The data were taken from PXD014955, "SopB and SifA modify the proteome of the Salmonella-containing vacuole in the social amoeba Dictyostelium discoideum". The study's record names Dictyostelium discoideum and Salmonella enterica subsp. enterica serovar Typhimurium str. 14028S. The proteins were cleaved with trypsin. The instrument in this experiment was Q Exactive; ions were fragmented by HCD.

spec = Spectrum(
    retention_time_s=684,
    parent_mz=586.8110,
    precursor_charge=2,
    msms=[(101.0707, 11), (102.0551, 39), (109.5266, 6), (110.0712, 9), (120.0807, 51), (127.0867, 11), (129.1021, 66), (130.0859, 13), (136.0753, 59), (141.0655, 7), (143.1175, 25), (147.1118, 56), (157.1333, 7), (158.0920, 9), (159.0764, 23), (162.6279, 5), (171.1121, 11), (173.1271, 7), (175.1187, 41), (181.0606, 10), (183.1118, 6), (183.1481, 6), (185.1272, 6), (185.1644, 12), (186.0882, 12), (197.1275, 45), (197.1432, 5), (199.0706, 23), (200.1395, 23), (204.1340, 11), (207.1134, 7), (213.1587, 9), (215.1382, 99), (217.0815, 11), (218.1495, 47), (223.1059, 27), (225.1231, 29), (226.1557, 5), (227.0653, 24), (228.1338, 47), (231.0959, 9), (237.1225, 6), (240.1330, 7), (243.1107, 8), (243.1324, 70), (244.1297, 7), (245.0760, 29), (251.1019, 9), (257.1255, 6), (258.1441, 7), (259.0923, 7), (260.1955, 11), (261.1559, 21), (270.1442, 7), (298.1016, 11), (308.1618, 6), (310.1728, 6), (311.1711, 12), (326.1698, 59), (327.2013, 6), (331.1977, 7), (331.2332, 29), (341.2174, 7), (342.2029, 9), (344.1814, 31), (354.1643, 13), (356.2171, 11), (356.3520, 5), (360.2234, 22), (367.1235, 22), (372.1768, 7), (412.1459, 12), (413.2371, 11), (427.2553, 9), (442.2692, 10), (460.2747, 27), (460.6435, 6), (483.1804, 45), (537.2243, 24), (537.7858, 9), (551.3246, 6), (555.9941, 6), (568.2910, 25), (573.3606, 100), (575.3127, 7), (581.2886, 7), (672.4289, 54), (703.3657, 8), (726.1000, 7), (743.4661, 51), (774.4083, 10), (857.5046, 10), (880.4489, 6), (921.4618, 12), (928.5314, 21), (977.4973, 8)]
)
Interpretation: EDANAVIEIAK (secure, 99%)
Mods: none
Matched intensity: 39%
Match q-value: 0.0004
Protein: Ubiquitin-like modifier-activating enzyme 1 (uba1, Q55C16)
Species: Dictyostelium discoideum
Interpreted peaks: 573.3606 is y(5), 129.1021 is y(1)-H2O, 147.1118 is y(1), 672.4289 is y(6), 743.4661 is y(7), 218.1495 is y(2), 483.1804 is b(5)-H2O, 102.0551 is a(1), 245.0760 is b(2), 331.2332 is y(3), 460.2747 is y(4), 227.0653 is b(2)-H2O, 200.1395 is y(2)-H2O, 928.5314 is y(9), 130.0859 is y(1)-NH3, 412.1459 is b(4)-H2O, 298.1016 is b(3)-H2O, 217.0815 is a(2), 356.2171 is IEI internal, 413.2371 is AVIE internal, 442.2692 is y(4)-H2O, 857.5046 is y(8), 342.2029 is VIE internal, 427.2553 is IEIA internal, 257.1255 is ANA internal